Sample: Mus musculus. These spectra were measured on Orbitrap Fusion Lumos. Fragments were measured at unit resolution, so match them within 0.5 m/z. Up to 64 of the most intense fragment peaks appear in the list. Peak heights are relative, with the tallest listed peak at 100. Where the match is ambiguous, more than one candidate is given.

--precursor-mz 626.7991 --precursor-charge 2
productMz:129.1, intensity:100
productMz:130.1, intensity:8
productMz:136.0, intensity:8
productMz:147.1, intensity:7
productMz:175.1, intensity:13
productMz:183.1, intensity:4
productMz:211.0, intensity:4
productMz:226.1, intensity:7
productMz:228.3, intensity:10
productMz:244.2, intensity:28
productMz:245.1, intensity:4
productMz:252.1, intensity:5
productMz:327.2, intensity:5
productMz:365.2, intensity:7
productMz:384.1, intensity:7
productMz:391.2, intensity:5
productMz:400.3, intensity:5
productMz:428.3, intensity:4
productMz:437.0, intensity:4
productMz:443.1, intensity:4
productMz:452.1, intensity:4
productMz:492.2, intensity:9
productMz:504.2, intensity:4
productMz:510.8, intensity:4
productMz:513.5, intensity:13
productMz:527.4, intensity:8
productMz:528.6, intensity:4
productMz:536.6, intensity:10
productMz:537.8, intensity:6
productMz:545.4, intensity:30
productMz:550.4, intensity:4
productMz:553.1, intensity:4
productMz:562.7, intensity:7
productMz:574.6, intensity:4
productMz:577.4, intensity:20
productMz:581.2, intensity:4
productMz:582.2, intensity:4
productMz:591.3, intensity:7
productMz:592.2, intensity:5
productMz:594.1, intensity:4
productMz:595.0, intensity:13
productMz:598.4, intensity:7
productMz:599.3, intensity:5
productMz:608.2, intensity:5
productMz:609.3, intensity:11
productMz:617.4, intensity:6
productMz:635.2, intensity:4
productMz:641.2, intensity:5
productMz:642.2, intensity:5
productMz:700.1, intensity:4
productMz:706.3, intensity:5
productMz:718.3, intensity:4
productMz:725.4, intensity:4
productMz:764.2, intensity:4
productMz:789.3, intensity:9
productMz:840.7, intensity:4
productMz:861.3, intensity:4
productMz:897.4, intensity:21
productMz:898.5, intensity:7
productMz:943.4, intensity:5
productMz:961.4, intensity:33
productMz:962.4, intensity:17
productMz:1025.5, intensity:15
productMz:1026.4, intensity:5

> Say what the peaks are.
[(147.1, "y(1)"), (244.2, "y(2)"), (391.2, "y(3)"), (492.2, "y(4)"), (591.3, "y(5)"), (706.3, "y(6)"), (1025.5, "y(9)"), (513.5, "y(9) 2+"), (577.4, "y(10) 2+"), (228.3, "b(2)"), (400.3, "b(4)"), (129.1, "y(1)-H2O"), (1026.4, "y(9) isotope")]

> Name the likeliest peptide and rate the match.
VKGDM(+15.99)DVTM(+15.99)PK
Estimated confidence: high